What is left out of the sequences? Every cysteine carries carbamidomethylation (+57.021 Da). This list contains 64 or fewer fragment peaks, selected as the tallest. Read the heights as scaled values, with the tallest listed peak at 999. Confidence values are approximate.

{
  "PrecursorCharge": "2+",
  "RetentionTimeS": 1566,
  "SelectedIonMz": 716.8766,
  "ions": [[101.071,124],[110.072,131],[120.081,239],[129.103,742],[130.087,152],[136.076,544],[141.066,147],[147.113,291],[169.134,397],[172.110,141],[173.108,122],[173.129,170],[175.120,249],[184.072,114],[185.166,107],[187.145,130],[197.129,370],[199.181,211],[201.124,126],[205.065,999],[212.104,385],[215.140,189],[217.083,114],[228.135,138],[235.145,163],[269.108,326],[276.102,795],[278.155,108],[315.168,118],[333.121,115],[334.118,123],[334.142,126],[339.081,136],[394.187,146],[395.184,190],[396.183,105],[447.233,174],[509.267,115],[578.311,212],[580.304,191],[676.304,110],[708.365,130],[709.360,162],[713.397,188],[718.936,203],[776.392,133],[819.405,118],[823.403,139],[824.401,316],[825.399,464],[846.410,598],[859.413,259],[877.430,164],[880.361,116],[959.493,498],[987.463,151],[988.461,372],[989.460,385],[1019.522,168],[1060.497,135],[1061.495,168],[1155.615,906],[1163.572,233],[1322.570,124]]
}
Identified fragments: 147.113 y1 | 278.155 y2 | 819.405 y8 | 1019.522 y10 | 315.168 b3 | 1155.615 b12 | 578.311 b12²⁺ | 129.103 y1-H2O | 130.087 y1-NH3 | 708.365 precursor-NH3²⁺
Top candidate: KADVTVDGINAAMK (70%)

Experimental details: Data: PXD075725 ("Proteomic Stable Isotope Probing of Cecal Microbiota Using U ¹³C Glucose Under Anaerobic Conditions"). The sample: organism: mouse cecal microbiota; treatment: 100% U-13C glucose labelling; medium: deoxygenated M9 medium with 0.3 g/L sodium thioglycolate; setting: anaerobic incubation. The proteins underwent trypsin digestion. Which instrument and fragmentation? Orbitrap Fusion Lumos and HCD.